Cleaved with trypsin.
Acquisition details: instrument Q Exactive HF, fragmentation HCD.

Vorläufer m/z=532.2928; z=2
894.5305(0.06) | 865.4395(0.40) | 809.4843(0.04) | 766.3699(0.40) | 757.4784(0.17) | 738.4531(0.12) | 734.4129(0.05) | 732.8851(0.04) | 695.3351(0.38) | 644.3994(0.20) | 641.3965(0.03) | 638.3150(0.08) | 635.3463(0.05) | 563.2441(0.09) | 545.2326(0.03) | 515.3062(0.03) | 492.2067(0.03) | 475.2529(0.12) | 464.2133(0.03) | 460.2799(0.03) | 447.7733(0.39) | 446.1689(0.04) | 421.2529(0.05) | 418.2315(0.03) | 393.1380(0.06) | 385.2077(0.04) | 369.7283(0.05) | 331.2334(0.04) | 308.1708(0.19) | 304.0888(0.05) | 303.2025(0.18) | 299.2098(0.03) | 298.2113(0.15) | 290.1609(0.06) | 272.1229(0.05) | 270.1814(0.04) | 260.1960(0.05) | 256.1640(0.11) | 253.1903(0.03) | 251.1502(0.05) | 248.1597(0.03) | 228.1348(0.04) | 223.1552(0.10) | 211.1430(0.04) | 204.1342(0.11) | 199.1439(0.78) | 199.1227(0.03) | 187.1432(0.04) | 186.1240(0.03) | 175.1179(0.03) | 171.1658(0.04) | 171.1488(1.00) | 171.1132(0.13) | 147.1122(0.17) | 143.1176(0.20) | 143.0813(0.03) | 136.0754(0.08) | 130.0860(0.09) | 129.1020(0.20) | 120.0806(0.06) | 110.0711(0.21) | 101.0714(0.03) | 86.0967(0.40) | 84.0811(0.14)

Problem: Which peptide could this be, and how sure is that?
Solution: VVVAGYGDVGK
ID confidence: confident

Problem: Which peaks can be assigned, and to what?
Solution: [(147.1122, "y1"), (204.1342, "y2"), (303.2025, "y3"), (418.2315, "y4"), (475.2529, "y5"), (638.3150, "y6"), (695.3351, "y7"), (766.3699, "y8"), (865.4395, "y9"), (199.1439, "b2"), (298.2113, "b3"), (129.1020, "y1-H2O"), (130.0860, "y1-NH3"), (186.1240, "y2-H2O"), (171.1488, "a2"), (228.1348, "VAG internal"), (270.1814, "VVA internal"), (272.1229, "GDV internal"), (393.1380, "GYGD internal"), (84.0811, "imm. K-NH3"), (136.0754, "imm. Y")]
Likely interfering peptide: AVHILAEALK, 2+, precursor 532.83. Ions: b2 171.1132, y2 260.1960, b3 308.1708, y3 331.2334, b4 421.2529, y4 460.2799, y6 644.3994, y7 757.4784